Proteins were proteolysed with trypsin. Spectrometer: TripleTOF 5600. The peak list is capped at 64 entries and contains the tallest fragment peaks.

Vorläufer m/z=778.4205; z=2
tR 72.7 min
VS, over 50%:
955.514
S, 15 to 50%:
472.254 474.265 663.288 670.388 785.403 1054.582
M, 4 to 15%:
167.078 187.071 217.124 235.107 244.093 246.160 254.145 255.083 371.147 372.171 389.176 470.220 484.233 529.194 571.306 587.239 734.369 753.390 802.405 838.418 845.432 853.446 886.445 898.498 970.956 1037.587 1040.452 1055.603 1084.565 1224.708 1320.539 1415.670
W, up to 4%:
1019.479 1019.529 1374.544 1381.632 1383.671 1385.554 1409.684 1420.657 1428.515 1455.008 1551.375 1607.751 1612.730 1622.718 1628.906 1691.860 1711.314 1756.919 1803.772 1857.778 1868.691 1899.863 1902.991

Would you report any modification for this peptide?
No reportable modification.

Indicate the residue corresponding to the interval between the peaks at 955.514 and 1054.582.
The interval measures 99.068 and matches valine (V), residue mass 99.068.

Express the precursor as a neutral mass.
1554.826 Da. Working: subtract the proton mass 1.00728 from the m/z, then multiply by 2.

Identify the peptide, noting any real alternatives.
ETTGIVGLDVVPEAR (confident, 99%)

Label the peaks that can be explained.
246.160 = y2, 472.254 = y4, 670.388 = y6, 785.403 = y7, 898.498 = y8, 955.514 = y9, 1054.582 = y10, 1224.708 = y12, 886.445 = b9, 484.233 = b5-H2O

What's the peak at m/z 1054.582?
The m/z 1054.582 peak is y10, meaning the last 10 residues (VGLDVVPEAR), charge 1+.

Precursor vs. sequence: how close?
The calculated m/z is 778.4199, so the error is +0.7 ppm.

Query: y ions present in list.
y2, y4, y6, y7, y8, y9, y10 and y12.

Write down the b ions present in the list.
b9.